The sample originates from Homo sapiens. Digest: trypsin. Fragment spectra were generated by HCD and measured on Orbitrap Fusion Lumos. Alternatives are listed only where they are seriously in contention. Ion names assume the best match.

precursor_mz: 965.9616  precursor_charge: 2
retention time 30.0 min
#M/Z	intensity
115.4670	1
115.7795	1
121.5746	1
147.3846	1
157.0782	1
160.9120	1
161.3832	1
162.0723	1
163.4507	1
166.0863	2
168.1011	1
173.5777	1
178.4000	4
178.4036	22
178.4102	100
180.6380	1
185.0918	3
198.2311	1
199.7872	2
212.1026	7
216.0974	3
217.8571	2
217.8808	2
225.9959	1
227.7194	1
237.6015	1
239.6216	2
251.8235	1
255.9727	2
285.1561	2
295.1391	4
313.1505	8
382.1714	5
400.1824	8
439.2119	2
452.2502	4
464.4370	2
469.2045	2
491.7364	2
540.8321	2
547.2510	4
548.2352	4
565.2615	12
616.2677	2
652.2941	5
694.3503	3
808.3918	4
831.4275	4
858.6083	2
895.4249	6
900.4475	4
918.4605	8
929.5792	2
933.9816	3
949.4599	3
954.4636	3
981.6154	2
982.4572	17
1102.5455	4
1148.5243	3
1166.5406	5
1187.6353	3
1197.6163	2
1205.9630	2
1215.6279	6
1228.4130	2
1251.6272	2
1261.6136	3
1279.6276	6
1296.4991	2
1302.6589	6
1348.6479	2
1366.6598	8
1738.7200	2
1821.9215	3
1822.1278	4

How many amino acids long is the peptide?
Residue count: 15.

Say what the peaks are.
166.0863	y1 +F
565.2615	y5
652.2941	y6 +S
949.4599	y9 +PSI
452.2502	b1 +(tmtpro)-M(ox)
694.3503	b3 +QN
808.3918	b4 +N
895.4249	b5 +S
982.4572	b6 +S
1166.5406	b8 +PS
1279.6276	b9 +I
1366.6598	b10 +S
547.2510	y5-H2O
548.2352	y5-NH3
831.4275	b5-CH4SO
918.4605	b6-CH4SO
1102.5455	b8-CH4SO
1148.5243	b8-H2O
1215.6279	b9-CH4SO
1261.6136	b9-H2O
1302.6589	b10-CH4SO
1348.6479	b10-H2O
954.4636	a6
1251.6272	a9
295.1391	int. PNT-H2O
313.1505	int. PNT
400.1824	int. SPNT

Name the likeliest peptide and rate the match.
(tmtpro)-M(ox)QNNSSPSISPNTSF, probability 0.99